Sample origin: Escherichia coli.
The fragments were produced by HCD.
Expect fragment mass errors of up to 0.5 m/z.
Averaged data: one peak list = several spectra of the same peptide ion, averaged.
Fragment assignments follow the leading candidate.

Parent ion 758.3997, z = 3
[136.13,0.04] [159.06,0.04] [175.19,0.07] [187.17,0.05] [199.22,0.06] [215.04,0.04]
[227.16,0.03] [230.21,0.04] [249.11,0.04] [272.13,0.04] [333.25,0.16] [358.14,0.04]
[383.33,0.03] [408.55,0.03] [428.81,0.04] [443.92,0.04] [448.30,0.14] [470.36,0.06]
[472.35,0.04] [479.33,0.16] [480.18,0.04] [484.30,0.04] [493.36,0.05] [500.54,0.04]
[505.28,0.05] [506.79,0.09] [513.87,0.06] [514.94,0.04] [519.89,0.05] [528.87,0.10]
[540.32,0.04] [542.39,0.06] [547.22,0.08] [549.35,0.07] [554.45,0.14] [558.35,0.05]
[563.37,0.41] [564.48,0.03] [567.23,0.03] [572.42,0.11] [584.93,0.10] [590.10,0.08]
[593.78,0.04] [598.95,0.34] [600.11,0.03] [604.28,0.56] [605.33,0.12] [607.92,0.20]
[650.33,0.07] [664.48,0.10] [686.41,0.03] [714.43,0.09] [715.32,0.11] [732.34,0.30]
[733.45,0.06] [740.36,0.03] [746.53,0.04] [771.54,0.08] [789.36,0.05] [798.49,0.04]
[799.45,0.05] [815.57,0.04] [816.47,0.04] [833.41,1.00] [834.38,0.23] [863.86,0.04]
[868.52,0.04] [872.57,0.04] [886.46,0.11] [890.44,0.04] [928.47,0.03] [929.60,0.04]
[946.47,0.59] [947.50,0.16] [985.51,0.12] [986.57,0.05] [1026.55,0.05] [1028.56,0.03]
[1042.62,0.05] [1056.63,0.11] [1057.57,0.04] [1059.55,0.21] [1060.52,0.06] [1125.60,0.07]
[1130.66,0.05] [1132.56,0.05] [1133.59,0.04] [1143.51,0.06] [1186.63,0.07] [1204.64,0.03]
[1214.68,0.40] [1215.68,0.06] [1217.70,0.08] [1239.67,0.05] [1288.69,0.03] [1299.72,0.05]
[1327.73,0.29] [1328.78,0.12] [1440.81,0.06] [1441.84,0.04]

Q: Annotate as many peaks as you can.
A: 175.19 is y1; 333.25 is y3; 448.30 is y4; 528.87 is b10++; 547.22 is y5; 563.37 is b11-H2O++; 572.42 is b11++; 598.95 is b12-H2O++; 604.28 is y6; 605.33 is y6 isotope; 607.92 is b12++; 664.48 is b13++; 714.43 is y7-H2O; 715.32 is y7-NH3; 732.34 is y7; 733.45 is y7 isotope; 799.45 is b7; 833.41 is y8; 834.38 is y8 isotope; 868.52 is b8-H2O; 886.46 is b8; 928.47 is y9-H2O; 946.47 is y9; 947.50 is y9 isotope; 985.51 is b9; 986.57 is b9 isotope; 1056.63 is b10; 1057.57 is b10 isotope; 1059.55 is y10; 1060.52 is y10 isotope; 1125.60 is b11-H2O; 1130.66 is y11; 1143.51 is b11; 1214.68 is b12; 1215.68 is b12 isotope; 1217.70 is y12; 1288.69 is y13; 1327.73 is b13; 1328.78 is b13 isotope; 1440.81 is b14; 1441.84 is b14 isotope

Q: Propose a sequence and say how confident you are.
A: LSQQRADSVASALITQGVDASR (very strong)